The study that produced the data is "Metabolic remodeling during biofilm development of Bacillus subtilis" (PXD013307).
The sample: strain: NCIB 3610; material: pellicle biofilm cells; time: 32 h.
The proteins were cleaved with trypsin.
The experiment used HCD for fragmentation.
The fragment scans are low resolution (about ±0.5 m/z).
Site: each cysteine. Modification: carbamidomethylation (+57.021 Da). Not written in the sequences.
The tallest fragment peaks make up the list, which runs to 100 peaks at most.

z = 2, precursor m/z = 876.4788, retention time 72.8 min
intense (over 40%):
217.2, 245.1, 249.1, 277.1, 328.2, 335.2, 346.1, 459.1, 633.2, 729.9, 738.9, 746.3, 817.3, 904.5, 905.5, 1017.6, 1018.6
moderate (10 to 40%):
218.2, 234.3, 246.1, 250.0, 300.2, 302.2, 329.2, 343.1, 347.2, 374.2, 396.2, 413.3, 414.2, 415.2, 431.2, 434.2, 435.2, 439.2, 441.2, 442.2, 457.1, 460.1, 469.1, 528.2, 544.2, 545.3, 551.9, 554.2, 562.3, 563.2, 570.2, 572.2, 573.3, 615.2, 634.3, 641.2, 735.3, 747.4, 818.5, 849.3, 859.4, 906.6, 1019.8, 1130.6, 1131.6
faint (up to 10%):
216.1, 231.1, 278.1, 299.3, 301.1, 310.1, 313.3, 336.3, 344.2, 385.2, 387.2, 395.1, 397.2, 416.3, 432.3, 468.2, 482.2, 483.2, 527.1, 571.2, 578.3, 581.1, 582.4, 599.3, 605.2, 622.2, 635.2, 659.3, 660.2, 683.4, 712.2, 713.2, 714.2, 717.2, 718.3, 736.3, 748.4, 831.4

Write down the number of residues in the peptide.
Number of residues: 16.

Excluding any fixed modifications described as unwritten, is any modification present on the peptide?
Modifications to report: none.

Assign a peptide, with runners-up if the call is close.
FEPFTLLSALAQVTSK (prob. 0.90)

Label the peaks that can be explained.
904.5 [y9+]; 346.1 [a3+]; 738.9 [y14++]; 249.1 [a2+]; 1017.6 [y10+]; 633.2 [y6+]; 817.3 [y8+]; 277.1 [b2+]; 335.2 [y3+]; 746.3 [y7+]; 434.2 [y4+]; 562.3 [y5+]; 747.4 [y7+ iso1]; 1130.6 [y11+]; 374.2 [b3+]; 735.3 [b6+]; 717.2 [b6-H2O+]; 216.1 [y2-H2O+]; 622.2 [b5+]; 605.2 [b5-NH3+]